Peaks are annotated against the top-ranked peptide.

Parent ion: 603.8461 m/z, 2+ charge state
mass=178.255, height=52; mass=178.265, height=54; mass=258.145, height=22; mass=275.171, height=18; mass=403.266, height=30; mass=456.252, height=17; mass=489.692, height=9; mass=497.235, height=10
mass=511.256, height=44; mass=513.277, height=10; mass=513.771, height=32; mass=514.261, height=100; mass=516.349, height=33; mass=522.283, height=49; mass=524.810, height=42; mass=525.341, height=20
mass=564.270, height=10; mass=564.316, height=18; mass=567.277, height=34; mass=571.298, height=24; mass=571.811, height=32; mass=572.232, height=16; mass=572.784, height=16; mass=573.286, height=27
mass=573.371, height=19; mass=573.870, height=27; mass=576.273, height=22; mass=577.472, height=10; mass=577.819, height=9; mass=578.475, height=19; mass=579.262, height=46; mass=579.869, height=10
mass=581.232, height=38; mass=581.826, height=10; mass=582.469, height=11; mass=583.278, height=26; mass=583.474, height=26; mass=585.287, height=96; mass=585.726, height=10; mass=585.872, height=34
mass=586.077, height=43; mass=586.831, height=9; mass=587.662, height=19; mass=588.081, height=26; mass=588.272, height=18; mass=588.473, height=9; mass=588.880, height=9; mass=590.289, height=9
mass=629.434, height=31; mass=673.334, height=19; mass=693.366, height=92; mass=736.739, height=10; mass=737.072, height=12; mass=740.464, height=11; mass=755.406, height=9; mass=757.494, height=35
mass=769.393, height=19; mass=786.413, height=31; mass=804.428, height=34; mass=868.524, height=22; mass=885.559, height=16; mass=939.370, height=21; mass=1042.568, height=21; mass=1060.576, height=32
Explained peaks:
b9-NH3++: 522.283
y8++: 524.810
y6+: 757.494
b7+: 804.428
y4+: 516.349
b9+: 1060.576
b7-H2O+: 786.413
y5+: 629.434
y3+: 403.266
y2-NH3+: 258.145
y7-NH3+: 868.524
b9-H2O+: 1042.568
b6-H2O+: 673.334
y2+: 275.171
y7+: 885.559
y6-NH3+: 740.464
Peptide call: GTYQQLLKQK - very strong
Mods: none | Formula: C54H91N15O16 | Precursor mass error: +0.7 ppm | Bond coverage: 8 of 9 | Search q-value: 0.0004 | Species: Homo sapiens | Precursor neutral mass: 1205.678 Da | Stretches of unproven order: G1-T2

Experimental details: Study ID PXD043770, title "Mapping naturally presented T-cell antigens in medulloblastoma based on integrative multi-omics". The biological material was derived from Homo sapiens. Experimental condition: material: brain tumor tissue; clinical group: medulloblastoma; extract: HLA class I immunoprecipitation (W6/32). The samples were not digested with a protease. Spectra were acquired by CID fragmentation; the instrument was Orbitrap Fusion Lumos.